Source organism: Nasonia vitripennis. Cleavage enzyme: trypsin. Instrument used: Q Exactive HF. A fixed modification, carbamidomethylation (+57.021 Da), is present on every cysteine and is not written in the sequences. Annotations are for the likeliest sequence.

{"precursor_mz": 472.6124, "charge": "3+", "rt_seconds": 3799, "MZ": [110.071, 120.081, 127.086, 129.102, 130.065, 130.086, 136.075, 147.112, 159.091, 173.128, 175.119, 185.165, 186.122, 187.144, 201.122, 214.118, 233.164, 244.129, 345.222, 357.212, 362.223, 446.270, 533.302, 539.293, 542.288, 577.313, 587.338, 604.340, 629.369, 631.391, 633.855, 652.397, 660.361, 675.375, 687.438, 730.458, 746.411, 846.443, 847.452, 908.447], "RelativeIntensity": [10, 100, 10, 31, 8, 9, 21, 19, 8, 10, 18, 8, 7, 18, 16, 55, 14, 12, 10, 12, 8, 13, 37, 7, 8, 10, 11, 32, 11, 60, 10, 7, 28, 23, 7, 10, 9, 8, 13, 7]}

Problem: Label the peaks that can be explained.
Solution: y1 at 175.119; y3 at 345.222; y4 at 446.270; y5 at 533.302; y6 at 604.340; y7 at 675.375; y8 at 746.411; y9 at 847.452; b2 at 201.122; b4 at 357.212; b7-H2O at 652.397; a2 at 173.128; internal AAA at 214.118; internal SGV at 244.129

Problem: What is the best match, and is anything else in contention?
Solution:
* LSGVLVTAAASTVAR: 0.99

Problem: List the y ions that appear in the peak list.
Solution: y1, y3, y4, y5, y6, y7, y8 and y9.